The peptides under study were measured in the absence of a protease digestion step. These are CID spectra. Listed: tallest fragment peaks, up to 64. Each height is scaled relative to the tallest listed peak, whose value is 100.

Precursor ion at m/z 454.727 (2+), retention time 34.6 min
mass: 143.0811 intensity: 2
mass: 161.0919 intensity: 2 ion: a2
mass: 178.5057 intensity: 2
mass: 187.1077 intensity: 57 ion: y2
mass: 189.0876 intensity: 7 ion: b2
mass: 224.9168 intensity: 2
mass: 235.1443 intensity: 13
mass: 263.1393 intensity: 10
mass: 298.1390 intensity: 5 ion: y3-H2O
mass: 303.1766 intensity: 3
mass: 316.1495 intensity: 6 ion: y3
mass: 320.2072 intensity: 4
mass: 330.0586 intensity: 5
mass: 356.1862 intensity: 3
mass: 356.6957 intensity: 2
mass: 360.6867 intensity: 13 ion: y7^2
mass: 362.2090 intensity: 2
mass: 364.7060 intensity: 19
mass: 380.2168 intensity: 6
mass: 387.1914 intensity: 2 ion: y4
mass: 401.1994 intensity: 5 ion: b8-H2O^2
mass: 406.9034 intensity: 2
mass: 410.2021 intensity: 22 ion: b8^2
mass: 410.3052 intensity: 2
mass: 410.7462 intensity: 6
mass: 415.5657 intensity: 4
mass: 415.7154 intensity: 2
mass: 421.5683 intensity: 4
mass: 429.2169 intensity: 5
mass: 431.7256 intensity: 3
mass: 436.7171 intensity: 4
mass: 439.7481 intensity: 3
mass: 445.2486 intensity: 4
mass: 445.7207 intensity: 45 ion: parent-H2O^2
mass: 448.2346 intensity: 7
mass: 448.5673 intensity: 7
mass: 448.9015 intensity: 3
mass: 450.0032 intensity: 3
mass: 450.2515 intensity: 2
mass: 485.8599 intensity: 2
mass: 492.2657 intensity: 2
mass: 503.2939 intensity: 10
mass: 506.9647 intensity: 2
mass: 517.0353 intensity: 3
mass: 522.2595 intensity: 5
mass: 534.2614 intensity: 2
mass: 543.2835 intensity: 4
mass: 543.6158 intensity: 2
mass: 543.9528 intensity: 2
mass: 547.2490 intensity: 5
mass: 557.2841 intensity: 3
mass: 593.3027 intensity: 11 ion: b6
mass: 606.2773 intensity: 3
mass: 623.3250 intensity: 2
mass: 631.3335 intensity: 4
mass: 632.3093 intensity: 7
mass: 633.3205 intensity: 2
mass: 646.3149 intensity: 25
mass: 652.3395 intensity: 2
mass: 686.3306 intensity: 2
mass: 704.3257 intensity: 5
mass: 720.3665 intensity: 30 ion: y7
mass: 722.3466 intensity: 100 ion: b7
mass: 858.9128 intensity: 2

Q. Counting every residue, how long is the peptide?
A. 9 amino acid residues.

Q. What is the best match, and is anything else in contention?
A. STPHVAEPA (confident, 99%)

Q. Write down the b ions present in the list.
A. b2, b6, b7 and b8.